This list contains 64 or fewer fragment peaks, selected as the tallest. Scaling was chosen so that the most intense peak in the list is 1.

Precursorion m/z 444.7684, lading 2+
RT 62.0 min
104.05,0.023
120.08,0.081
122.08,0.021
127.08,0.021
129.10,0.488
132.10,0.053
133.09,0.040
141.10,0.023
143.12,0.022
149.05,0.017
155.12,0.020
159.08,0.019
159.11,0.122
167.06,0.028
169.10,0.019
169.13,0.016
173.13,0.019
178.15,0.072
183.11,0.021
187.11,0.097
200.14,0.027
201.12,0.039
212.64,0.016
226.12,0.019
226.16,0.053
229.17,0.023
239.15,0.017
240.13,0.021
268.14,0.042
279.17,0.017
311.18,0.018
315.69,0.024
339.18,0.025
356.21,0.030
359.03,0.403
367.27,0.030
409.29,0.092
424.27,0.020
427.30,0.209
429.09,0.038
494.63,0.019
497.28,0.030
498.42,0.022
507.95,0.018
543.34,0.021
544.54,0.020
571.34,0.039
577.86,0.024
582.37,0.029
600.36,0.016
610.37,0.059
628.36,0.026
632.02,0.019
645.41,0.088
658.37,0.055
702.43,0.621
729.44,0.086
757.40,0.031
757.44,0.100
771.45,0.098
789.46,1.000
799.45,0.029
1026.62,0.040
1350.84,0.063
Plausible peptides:
1. VSGPRLFL: almost certain, 99%
Modified residues: none; Chemical formula: C42H69N11O10; Calculated mass: 887.5229 Da; Precursor mass error: -0.7 ppm; Intensity explained: 52%; Protein: Rhomboid domain-containing protein 2 (RHBDD2, Q6NTF9); Measured neutral mass: 887.522 Da
Peak labels: 120.08: immonium F | 132.10: y1+ | 159.11: a2+ | 169.10: b2-H2O+ | 187.11: b2+ | 226.12: b3-H2O+ | 279.17: y2+ | 311.18: internal-GPR | 424.27: internal-GPRL | 497.28: b5+ | 582.37: a6+ | 610.37: b6+ | 645.41: y5+ | 702.43: y6+ | 729.44: a7+ | 757.44: b7+ | 771.45: y7-H2O+ | 789.46: y7+

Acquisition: Organism(s): Homo sapiens. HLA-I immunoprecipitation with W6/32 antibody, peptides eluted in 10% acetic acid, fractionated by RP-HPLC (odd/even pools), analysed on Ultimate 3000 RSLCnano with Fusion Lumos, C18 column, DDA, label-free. The sample: strain: ECN90 beta-cell line; material: pancreatic beta cells; treatment: interferon-alpha; fraction: odd HPLC fractions pool. Undigested sample; no protease applied.